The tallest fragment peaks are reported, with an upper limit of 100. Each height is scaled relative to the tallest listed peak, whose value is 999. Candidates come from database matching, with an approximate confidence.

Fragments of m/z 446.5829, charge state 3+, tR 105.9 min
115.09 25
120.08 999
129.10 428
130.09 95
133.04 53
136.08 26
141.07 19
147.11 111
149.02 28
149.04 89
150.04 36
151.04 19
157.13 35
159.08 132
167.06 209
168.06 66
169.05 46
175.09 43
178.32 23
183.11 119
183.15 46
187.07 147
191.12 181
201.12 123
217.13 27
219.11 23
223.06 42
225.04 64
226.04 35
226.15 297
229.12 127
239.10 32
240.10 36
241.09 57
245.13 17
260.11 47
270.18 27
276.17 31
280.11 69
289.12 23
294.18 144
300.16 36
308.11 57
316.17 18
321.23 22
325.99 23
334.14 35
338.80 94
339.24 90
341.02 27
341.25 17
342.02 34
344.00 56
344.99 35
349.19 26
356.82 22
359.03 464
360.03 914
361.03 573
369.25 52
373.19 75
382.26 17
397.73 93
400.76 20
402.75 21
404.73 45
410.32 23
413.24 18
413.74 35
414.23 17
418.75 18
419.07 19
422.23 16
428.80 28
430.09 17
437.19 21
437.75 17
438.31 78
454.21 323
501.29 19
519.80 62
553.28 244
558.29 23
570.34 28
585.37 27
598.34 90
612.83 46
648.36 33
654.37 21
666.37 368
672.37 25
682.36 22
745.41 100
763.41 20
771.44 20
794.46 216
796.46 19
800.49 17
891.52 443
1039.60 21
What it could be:
1. LDAFPKLVC(+57.02)FK: 0.99
Modifications: carbamidomethylation on C9
Elemental formula: C64H100N14O15S
Theoretical neutral mass: 1336.7213 Da
Explained intensity: 47%
Backbone bonds with an ion: 10 of 10
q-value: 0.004
Source protein: Glutathione S-transferase class-mu 26 kDa isozyme (P08515)
Precursor neutral mass: 1336.727 Da
Specificity: one end was not made by the enzyme
Residues whose order the peaks leave open: none
Annotation: {"y1": 147.11, "y2": 294.18, "y3": 454.21, "y4": 553.28, "y5": 666.37, "y6": 794.46, "y6++": 397.73, "y7": 891.52, "y8++": 519.80, "y10++": 612.83, "b2": 229.12, "b3": 300.16, "b6": 672.37, "y1-H2O": 129.10, "y1-NH3": 130.09, "y2-H2O": 276.17, "y7-NH3++": 437.75, "b6-H2O": 654.37, "a2": 201.12, "internal-AFP": 316.17, "internal-PKL": 339.24, "internal-KLV": 341.25, "internal-LVC(+57.02)": 373.19, "internal-PKLV": 438.31, "internal-KLVC(+57.02)": 501.29, "internal-PKLVC(+57.02)": 598.34, "internal-PKLVC(+57.02)F": 745.41, "imm F": 120.08, "imm C(cam)": 133.04}

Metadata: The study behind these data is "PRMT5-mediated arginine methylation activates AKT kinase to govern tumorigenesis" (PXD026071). The sample derives from Homo sapiens. The sample: strain: HEK293T; material: cells; genotype: HA-AKT1 overexpression; time: 48 h post transfection; extract: HA immunoprecipitation, AKT1 gel band. Protease for the digest: trypsin. Instrument: Orbitrap Fusion Lumos, HCD.